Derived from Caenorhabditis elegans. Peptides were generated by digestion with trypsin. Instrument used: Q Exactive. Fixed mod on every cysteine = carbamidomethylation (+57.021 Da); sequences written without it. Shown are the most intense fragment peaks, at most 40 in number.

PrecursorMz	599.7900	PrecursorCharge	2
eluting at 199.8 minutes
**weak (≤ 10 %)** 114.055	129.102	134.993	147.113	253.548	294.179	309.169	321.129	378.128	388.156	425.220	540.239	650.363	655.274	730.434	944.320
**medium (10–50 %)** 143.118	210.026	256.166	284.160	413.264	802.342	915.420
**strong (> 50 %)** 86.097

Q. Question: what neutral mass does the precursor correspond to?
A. First m/z − 1.00728, then × 2: 1197.565 Da.

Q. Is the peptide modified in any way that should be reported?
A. The answer is yes: acetylation on the N-terminus.

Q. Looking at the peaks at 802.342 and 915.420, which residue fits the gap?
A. The gap amounts to 113.078; the matching residue is leucine or isoleucine (L/I) at residue mass 113.084.

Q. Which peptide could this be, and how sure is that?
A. [+42.0106]-AGIIFDDMFK, 90%

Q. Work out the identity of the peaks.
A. 86.097 = imm(L/I) | 256.166 = a3 | 284.160 = b3 | 915.420 = y7 | 802.342 = y6 | 655.274 = y5 | 378.128 = int(FDD) | 294.179 = y2 | 129.102 = y1-H2O | 540.239 = y4 | 425.220 = y3 | 114.055 = b1 | 147.113 = y1